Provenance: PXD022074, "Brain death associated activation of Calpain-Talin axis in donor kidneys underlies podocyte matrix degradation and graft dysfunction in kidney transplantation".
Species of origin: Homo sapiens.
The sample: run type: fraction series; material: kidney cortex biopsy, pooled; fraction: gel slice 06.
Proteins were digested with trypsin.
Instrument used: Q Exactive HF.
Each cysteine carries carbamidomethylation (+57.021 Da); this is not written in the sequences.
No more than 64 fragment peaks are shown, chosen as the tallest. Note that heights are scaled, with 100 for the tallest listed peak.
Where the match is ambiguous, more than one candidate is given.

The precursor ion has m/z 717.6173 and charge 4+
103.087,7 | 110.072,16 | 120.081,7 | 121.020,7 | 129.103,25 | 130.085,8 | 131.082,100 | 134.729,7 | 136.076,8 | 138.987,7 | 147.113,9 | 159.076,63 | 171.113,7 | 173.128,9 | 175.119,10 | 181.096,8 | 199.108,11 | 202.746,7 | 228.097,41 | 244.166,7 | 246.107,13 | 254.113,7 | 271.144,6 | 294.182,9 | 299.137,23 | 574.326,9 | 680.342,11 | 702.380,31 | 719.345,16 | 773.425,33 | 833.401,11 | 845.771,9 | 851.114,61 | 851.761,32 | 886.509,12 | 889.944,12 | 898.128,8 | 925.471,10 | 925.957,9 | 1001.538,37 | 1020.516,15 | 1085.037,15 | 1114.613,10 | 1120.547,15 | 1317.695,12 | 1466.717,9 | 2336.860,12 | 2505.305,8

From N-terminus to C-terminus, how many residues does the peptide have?
Peptide length = 28 residues.

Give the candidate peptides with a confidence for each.
1. SASAPTLAETEKETAEHLDLAGASSRPK: 99%

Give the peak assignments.
y(1) 147.113
y(2) 244.166
y(5) 574.326
y(7) 702.380
y(8) 773.425
y(9) 886.509
y(10) 1001.538
y(11) 1114.613
y(19)(2+) 1020.516
y(20)(2+) 1085.037
y(21)(2+) 1120.547
y(24)(3+) 851.114
b(2) 159.076
b(3) 246.107
y(1)-H2O 129.103
y(1)-NH3 130.085
b(3)-H2O 228.097
b(4)-H2O 299.137
a(2) 131.082
int. PT-CO 171.113
int. PT-H2O 181.096
int. PT 199.108
imm H 110.072

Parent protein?
Isoform 2 of Liprin-beta-1 (PPFIBP1, Q86W92-2), residues 532 to 559.

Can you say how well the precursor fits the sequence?
Calculation gives m/z 717.6150, hence an error of +3.2 ppm.